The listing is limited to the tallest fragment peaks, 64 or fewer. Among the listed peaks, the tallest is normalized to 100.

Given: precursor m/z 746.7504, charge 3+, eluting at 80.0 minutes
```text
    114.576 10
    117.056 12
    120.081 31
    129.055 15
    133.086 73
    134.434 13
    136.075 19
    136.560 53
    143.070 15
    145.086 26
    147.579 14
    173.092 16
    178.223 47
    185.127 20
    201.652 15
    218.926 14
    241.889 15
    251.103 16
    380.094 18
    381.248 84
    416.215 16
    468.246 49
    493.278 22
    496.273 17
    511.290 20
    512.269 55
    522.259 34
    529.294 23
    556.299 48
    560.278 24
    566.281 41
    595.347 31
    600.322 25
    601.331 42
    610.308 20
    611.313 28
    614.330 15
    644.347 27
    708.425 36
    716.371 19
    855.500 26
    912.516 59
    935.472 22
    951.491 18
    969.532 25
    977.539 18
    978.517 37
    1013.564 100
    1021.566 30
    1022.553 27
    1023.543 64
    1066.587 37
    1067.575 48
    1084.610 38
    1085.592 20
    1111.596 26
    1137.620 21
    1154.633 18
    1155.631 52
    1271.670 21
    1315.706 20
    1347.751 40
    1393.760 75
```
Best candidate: ATTAALLLEAQAATGFLVDPVR(+10) - 0.99
Error: -0.1 ppm | Share of listed intensity explained: 35% | Bond coverage: 13 of 21 | Species: Homo sapiens | Measured neutral mass: 2237.229 Da | Order not shown by the fragments: A1-T2, T3-A5, L7-Q11, P20-V21
Fragment matches: 120.081 -> imm(F) | 173.092 -> b2 | 185.127 -> y1 | 381.248 -> y3 | 416.215 -> b5 | 496.273 -> y4 | 511.290 -> b6-H2O | 529.294 -> b6 | 595.347 -> y5 | 708.425 -> y6 | 855.500 -> y7 | 912.516 -> y8 | 1013.564 -> y9 | 1066.587 -> b11-NH3 | 1067.575 -> y10-NH3 | 1084.610 -> y10 | 1137.620 -> b12-NH3 | 1154.633 -> b12 | 1155.631 -> y11

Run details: Sample from Homo sapiens. Recorded for this sample: strain: PC-3; material: cells; extract: streptavidin pull-down of APEX-biotinylated proteins; silac mix: light empty-vector APEX control and heavy APEX-G3BP1. Cleaved with trypsin. The spectra come from Orbitrap Fusion Lumos, and fragmentation was by HCD.